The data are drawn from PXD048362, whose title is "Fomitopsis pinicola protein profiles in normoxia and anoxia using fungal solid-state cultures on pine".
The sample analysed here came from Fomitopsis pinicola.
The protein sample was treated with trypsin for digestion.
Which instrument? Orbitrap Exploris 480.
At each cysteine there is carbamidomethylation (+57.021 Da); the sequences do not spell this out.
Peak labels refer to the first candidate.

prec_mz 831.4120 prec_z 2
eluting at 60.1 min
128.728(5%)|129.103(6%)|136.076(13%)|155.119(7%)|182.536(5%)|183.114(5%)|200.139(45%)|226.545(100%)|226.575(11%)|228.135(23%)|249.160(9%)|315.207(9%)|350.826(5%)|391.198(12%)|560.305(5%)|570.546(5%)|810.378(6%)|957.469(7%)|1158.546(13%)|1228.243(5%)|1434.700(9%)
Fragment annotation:
* 315.207 = y(3) +PAK
* 560.305 = y(6) +SSA
* 957.469 = y(9) +FSY
* 1158.546 = y(11) +NS
* 1434.700 = y(13) +YI
* 228.135 = b(2) +NI
* 391.198 = b(3) +Y
* 129.103 = y(1)-H2O
* 200.139 = a(2)
* 136.076 = imm. Y
Proposed peptide: NIYINSFSYSSAPAK (90%)
Modifications: none; Molecular formula: C76H112N18O24; Precursor mass error: -0.1 ppm; Explained intensity: 46%; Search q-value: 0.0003; Protein: galacturonan 1,4-alpha-galacturonidase (FOMPIDRAFT_101707, S8DSM3); Residues: 200-214; Order not shown by the fragments: N1-I2, N5-S6, F7-Y9, S10-A12, P13-K15